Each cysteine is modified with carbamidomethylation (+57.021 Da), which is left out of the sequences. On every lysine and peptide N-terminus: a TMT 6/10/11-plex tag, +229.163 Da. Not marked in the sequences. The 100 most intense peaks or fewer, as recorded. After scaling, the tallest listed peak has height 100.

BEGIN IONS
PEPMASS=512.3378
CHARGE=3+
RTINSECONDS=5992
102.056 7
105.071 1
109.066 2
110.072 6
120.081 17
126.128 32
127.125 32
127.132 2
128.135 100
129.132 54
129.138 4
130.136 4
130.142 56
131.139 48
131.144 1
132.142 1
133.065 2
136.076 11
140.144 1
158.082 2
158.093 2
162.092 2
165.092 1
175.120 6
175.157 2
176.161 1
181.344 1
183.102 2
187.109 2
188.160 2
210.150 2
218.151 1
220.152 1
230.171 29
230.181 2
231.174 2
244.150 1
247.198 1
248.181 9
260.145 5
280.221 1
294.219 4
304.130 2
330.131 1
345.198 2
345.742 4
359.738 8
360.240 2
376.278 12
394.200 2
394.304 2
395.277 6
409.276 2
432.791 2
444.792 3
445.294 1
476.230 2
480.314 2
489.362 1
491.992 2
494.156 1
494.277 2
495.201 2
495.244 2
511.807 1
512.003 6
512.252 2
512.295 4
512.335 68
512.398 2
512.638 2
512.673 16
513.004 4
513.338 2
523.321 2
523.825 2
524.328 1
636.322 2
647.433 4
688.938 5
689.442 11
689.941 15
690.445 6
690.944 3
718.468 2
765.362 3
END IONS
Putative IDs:
  KMVAASIK (near certain, 99%)
Calculated monoisotopic mass: 1533.9885 Da
Error: +2.0 ppm
Explained intensity: 59%
Bonds covered: 7 of 7
Source protein: Bleomycin hydrolase (Blmh, Q8R016)
Residues: 310-317
Species: Mus musculus
Explained peaks: 126.128 (tag reporter) | 127.125 (tag reporter) | 127.132 (tag reporter) | 128.135 (tag reporter) | 129.132 (tag reporter) | 129.138 (tag reporter) | 130.136 (tag reporter) | 130.142 (tag reporter) | 131.139 (tag reporter) | 131.144 (tag reporter) | 132.142 (tag reporter iso1) | 230.171 (whole tag) | 231.174 (whole tag iso1) | 294.219 (b1(2+)) | 359.738 (b2(2+)) | 360.240 (b2(2+) iso1) | 376.278 (y1) | 409.276 (b3(2+)) | 444.792 (b4(2+)) | 445.294 (b4(2+) iso1) | 480.314 (b5(2+)) | 489.362 (y2) | 647.433 (y4) | 718.468 (b2)

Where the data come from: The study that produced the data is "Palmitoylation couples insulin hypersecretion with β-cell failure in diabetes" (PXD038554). organism=Mus musculus. The enzyme used for digestion was trypsin. The instrument was Q Exactive HF.